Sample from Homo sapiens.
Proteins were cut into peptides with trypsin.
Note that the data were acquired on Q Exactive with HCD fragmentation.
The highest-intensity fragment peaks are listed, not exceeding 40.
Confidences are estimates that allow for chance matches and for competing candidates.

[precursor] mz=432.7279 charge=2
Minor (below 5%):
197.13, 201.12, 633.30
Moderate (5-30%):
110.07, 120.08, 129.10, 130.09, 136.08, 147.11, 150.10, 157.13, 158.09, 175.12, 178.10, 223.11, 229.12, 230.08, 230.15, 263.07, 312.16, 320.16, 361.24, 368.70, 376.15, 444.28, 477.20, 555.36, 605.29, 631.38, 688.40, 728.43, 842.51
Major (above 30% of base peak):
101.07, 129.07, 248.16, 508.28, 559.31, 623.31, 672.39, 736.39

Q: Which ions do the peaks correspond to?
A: y1 at 147.11 | y2 at 248.16 | y3 at 361.24 | y4 at 508.28 | y5 at 623.31 | y5^2 at 312.16 | y6 at 736.39 | y6^2 at 368.70 | b2 at 129.07 | y1-H2O at 129.10 | y1-NH3 at 130.09 | y2-H2O at 230.15 | y4-CH4SO at 444.28 | y5-CH4SO at 559.31 | y5-H2O at 605.29 | y6-CH4SO at 672.39 | a2 at 101.07 | int(LD-CO) at 201.12 | int(LD) at 229.12 | int(DM[Oxidation]) at 263.07 | int(LDM[Oxidation]) at 376.15 | int(DM[Oxidation]LT) at 477.20

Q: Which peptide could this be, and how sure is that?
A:
* GALDM[Oxidation]LTK, very high, 99%

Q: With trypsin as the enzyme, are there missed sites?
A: None present.

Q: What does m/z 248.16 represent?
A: That's y2 at m/z 248.16, in other words the last 2 residues (TK), charge 1+.